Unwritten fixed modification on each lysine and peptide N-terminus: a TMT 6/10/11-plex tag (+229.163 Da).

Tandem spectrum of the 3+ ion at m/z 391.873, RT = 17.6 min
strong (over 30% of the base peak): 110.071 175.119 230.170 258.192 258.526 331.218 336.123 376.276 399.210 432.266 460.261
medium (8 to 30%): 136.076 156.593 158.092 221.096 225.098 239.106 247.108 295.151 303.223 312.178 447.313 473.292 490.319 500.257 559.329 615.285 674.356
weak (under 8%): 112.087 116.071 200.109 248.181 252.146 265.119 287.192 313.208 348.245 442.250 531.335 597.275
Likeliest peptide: TEVDTSHR [0.99]
Modifications: only the fixed ones | Calculated mass: 1172.5989 Da | Cleavages seen: 7 of 7 | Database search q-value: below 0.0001 | Precursor neutral mass: 1172.597 Da
Peak assignments: 110.071 is immonium H, 112.087 is immonium R-NH3, 156.593 is y2++, 158.092 is y1-NH3, 175.119 is y1, 200.109 is y3++, 225.098 is SH internal, 230.170 is cleaved tag, 295.151 is y2-NH3, 303.223 is a1, 312.178 is y2, 331.218 is b1, 399.210 is y3, 432.266 is a2, 442.250 is b2-H2O, 460.261 is b2, 500.257 is y4, 531.335 is a3, 559.329 is b3, 597.275 is y5-H2O, 615.285 is y5, 674.356 is b4

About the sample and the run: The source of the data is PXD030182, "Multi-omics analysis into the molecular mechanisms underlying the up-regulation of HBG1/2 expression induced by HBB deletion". The sample was sourced from Homo sapiens. Conditions of this sample: strain: HUDEP2; material: cells; mixed conditions: wild type and HBB knockout. enzyme=trypsin. Instrument: LTQ Orbitrap, HCD.